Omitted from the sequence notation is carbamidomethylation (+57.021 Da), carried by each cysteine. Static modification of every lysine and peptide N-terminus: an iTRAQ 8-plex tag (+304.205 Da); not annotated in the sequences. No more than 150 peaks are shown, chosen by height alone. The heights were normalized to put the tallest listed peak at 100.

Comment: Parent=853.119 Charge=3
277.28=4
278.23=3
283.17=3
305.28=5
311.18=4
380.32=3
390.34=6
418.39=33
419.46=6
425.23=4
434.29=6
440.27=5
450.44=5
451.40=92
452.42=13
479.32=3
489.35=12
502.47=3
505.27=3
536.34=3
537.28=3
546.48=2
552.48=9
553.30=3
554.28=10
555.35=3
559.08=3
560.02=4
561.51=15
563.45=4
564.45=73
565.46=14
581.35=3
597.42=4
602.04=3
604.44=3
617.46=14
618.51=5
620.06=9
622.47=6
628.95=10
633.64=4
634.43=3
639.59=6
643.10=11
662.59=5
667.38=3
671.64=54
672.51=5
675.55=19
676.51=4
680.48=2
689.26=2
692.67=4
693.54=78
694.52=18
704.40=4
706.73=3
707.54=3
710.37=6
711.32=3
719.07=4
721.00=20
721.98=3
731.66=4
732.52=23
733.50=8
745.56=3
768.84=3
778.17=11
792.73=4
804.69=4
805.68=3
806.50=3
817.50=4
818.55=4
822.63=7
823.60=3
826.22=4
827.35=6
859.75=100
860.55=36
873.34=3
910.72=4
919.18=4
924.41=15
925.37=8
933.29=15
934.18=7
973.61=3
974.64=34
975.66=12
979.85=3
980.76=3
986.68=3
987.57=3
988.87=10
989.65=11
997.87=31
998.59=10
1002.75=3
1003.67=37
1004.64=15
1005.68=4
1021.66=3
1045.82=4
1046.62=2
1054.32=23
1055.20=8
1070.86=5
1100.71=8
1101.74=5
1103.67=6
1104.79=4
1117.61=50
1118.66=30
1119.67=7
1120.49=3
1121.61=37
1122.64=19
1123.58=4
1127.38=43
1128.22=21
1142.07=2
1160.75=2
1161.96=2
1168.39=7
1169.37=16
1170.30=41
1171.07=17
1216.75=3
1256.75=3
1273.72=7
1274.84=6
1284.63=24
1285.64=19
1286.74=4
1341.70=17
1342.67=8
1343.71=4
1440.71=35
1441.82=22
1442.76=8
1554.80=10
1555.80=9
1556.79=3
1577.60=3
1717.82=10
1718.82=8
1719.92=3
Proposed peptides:
  IAQDLEM(ox)YGVNYFEIK: confident, 99%
Mods: oxidation on M7; Formula: C103[13C]14H181N25[15N]2O34S; Calculated mass: 2556.3395 Da; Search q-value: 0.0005; Measured neutral mass: 2556.335 Da; Stretches of unproven order: L5-E6
Matched peaks: 390.34 (a1), 418.39 (b1), 419.46 (b1 isotope), 451.40 (y1), 452.42 (y1 isotope), 489.35 (b2), 546.48 (y2-H2O), 561.51 (b7++), 564.45 (y2), 565.46 (y2 isotope), 617.46 (b3), 618.51 (b3 isotope), 643.10 (b8++), 671.64 (b9++), 675.55 (y3-H2O), 693.54 (y3), 694.52 (y3 isotope), 719.07 (y9++), 721.00 (b10++), 732.52 (b4), 733.50 (b4 isotope), 778.17 (b11++), 859.75 (b12++), 933.29 (b13++), 974.64 (b6), 975.66 (b6 isotope), 997.87 (b14++), 1003.67 (y5), 1004.64 (y5 isotope), 1054.32 (b15++), 1100.71 (y6-NH3), 1101.74 (y6-NH3 isotope), 1103.67 (b7-H2O), 1104.79 (b7-H2O isotope), 1117.61 (y6), 1118.66 (y6 isotope), 1121.61 (b7), 1122.64 (b7 isotope), 1216.75 (y7), 1273.72 (y8), 1274.84 (y8 isotope), 1284.63 (b8), 1285.64 (b8 isotope), 1341.70 (b9), 1342.67 (b9 isotope), 1440.71 (b10), 1441.82 (b10 isotope), 1554.80 (b11), 1555.80 (b11 isotope), 1717.82 (b12), 1718.82 (b12 isotope)

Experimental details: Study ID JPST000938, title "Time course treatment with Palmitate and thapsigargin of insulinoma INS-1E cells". The sample was taken from Rattus rattus. Sample details: material: INS-1E insulinoma cells; strain: INS-1E. Proteins were subjected to digestion with trypsin. The spectra come from LTQ Orbitrap Velos, and fragmentation was by CID. Fragments were measured at unit resolution, so match them within 0.5 m/z.